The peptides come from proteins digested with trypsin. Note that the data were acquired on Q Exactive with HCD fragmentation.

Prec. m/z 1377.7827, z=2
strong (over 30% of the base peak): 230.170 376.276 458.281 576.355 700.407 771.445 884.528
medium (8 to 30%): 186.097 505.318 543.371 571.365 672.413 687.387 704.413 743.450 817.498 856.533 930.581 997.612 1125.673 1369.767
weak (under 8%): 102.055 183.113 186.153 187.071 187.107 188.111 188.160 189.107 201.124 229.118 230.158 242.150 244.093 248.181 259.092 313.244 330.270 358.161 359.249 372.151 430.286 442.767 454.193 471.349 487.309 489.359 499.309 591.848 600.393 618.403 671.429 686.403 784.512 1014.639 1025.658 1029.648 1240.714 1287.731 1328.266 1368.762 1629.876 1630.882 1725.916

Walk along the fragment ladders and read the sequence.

The neutral mass calculated from the precursor m/z 1377.7827 and charge 2+ is 2753.551 Da.

y-ion ladder, read starting at the C-terminus, from H2O plus a proton (19.018):
y1 376.276: +357.258 = K(+229.16)
y2 505.318: +129.042 = E
y3 576.355: +71.037 = A
y4 704.413: +128.058 = Q
y5 817.498: +113.085 = L/I
y6 930.581: +113.083 = L/I
y7 1029.648: +99.067 = V
y9 1287.731: +258.083 = a mass that would fit E + E
y ion 1629.876: +342.145 = residues not identified by this step
From the end of the y ladder to the whole peptide (MH+): 1124.68 = residues not identified by this step

We read the b series from the N-terminus, starting from a proton (1.007):
b ion 458.281: +457.274 = tentatively D + L/I, or E + V, or M + P, after taking off the terminal +229.16, order unknown
b ion 571.365: +113.084 = L/I
b ion 700.407: +129.042 = E
b ion 771.445: +71.038 = A
b ion 884.528: +113.083 = L/I
b ion 997.612: +113.084 = L/I
b ion 1125.673: +128.061 = Q
b ion 1368.762: +243.089 = tentatively D + Q, or E + N, or G + W, order unknown
b ion 1725.916: +357.154 = residues not identified by this step

Joining the ladders at b 1368.762 and y 1287.731: 99.07 = V

From these steps alone: <457.274>LEALLQ<243.089>V<258.083>VLLQAEK[+229.1629]. L stands for leucine or isoleucine, which have the same mass.

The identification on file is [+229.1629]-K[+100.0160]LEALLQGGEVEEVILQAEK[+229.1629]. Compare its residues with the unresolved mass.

[+229.1629]-K[+100.0160] weighs 457.274, for the gap of 457.274.
GGE weighs 243.086, for the gap of 243.089.
EE weighs 258.085, for the gap of 258.083.
Calculated mass 2753.547 Da; observed 2753.551 Da.

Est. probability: 0.90
Ion assignments:
Imm-E: 102.06
internal GE: 187.07
internal EV-CO: 201.12
internal EV: 229.12
cleaved tag: 230.17
internal LQ: 242.15
internal GGE: 244.09
internal EE: 259.09
internal EVE: 358.16
y1-NH3: 359.25
internal QGGE: 372.15
y1: 376.28
a1: 430.29
b1: 458.28
y2-H2O: 487.31
y2: 505.32
a2: 543.37
b2: 571.37
y3: 576.36
a3: 672.41
y4-H2O: 686.40
y4-NH3: 687.39
b3: 700.41
y4: 704.41
a4: 743.45
b4: 771.45
y5: 817.50
a5: 856.53
b5: 884.53
y6: 930.58
b6: 997.61
y7: 1029.65
b7: 1125.67
y9: 1287.73
b10: 1368.76
y10-NH3: 1369.77
y13: 1629.88
y13 M+1: 1630.88
b13: 1725.92